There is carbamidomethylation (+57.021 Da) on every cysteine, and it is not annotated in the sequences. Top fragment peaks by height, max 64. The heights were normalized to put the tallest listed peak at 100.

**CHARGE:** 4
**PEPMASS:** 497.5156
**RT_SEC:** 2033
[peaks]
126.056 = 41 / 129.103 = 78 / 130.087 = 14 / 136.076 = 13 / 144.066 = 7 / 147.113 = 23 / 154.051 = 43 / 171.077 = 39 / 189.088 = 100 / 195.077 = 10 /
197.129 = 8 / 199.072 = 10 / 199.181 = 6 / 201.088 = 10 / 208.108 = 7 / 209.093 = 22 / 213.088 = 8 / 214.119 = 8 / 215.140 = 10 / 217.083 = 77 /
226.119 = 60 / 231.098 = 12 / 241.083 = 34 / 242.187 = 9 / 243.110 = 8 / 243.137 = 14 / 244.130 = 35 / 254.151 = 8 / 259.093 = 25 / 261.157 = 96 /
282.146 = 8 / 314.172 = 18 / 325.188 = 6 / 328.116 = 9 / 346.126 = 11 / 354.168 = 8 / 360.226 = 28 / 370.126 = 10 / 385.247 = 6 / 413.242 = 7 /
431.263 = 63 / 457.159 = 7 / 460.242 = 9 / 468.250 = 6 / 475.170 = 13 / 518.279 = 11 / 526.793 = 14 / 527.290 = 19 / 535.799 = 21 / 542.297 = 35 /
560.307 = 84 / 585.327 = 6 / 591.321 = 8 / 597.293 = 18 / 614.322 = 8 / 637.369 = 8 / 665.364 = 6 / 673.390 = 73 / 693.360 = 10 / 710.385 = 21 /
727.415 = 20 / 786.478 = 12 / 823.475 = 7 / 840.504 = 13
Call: SEEELKDKNQLLEAVNK
Probability correct: 99%
Modified residues: none
Cleavages seen: 10 of 16
Protein match: Small kinetochore-associated protein (KNSTRN, Q9Y448)
Residues: 171-187
Taxon: Homo sapiens
Measured neutral mass: 1986.033 Da
Assigned peaks: 129.103: y1-H2O, 130.087: y1-NH3, 147.113: y1, 189.088: a2, 199.072: b2-H2O, 201.088: EA internal, 214.119: VN internal, 215.140: EL-CO internal, 217.083: b2, 231.098: EE-CO internal, 241.083: EE-H2O internal, 242.187: LK internal, 243.110: NQ internal, 243.137: EL internal, 244.130: y2-NH3, 259.093: EE internal, 261.157: y2, 314.172: LEA internal, 328.116: b3-H2O, 346.126: b3, 360.226: y3, 413.242: LEAV internal, 431.263: y4, 457.159: b4-H2O, 475.170: b4, 542.297: y5-H2O, 560.307: y5, 614.322: b16+++, 673.390: y6, 786.478: y7

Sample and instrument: Organism of origin: Homo sapiens. The digest was prepared with trypsin. MS2 fragmentation method: HCD.